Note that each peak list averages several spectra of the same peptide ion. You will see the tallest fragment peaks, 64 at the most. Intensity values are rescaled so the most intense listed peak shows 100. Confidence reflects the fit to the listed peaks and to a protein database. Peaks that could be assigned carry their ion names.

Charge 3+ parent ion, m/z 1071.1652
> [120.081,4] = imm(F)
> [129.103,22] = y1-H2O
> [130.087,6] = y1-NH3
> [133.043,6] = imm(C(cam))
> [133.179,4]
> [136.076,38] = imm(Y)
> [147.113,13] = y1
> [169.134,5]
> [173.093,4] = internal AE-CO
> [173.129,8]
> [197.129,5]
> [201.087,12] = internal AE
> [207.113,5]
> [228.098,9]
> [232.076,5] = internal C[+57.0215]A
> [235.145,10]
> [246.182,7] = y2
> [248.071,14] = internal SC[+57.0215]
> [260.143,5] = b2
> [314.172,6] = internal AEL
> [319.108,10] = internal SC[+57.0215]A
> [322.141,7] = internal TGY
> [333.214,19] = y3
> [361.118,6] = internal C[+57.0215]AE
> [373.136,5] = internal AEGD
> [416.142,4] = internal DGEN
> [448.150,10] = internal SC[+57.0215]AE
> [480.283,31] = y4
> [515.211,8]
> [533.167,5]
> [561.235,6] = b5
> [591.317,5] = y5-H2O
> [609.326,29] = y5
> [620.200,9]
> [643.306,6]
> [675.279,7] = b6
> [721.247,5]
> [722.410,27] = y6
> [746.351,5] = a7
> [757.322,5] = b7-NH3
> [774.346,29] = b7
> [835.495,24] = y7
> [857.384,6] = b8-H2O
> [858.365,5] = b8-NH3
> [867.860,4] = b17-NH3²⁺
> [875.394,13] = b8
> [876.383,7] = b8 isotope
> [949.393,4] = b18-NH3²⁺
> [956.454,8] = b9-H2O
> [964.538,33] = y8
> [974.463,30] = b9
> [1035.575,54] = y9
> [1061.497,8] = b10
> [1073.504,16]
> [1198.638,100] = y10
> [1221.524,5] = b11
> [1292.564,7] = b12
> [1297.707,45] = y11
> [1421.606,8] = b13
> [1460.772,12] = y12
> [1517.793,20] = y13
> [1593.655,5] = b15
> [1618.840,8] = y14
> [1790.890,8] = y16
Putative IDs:
1. MKDGENVTVSC[+57.0215]AEGDTGYVYAELLEFSVK [99%]
Chemical formula: C139H215N33O50S2 | Intensity explained: 89% | Backbone bonds with an ion: 24 of 28 | Protein: Phosphoenolpyruvate synthase (ppsA, P23538) | Position in protein: 444-472 | Species: Escherichia coli | Order not fixed by the main ion series: M1-K2, D3-E5, G14-D15

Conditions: Organism of origin: Escherichia coli. Fragmentation mode: HCD.